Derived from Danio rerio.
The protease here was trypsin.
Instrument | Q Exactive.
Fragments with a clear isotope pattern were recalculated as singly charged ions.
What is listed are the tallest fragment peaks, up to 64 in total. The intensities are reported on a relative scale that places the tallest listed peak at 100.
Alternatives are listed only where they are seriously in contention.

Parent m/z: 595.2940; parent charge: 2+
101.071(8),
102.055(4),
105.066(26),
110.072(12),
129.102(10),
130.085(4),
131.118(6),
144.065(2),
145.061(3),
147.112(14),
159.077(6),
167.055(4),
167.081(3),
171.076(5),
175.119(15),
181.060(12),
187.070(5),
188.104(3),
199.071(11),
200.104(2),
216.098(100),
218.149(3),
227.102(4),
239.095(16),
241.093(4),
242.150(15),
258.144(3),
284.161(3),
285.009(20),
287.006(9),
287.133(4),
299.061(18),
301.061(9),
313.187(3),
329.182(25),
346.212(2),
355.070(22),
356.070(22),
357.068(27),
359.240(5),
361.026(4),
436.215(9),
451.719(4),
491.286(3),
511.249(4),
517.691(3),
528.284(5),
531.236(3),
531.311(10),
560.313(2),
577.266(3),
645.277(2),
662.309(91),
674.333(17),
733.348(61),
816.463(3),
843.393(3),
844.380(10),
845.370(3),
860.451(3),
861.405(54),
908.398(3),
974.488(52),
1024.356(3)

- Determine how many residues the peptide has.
  11 residues.

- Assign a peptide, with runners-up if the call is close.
  * SQLQAPESSSR 99%

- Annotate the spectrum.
  b2+ (216.098); y6+ (662.309); y7+ (733.348); y8+ (861.405); y9+ (974.488); b3+ (329.182); y1+ (175.119); internal QL (242.150); b2-NH3+ (199.071); y8-NH3+ (844.380); y4+ (436.215); immonium Q (101.071); immonium E (102.055); b5-NH3+ (511.249); internal PE (227.102); a2+ (188.104); internal LQA (313.187); y8-H2O+ (843.393); internal QA (200.104)

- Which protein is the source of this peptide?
  Methionine--tRNA ligase, cytoplasmic (mars1, A0AB32TPL0), residues 796 to 806.

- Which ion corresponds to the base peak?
  m/z 216.098 is labelled b2+, which refers to the first 2 residues (SQ), charge 1+.

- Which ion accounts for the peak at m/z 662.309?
  The annotation at m/z 662.309 is y6+, which stands for the last 6 residues (PESSSR), charge 1+.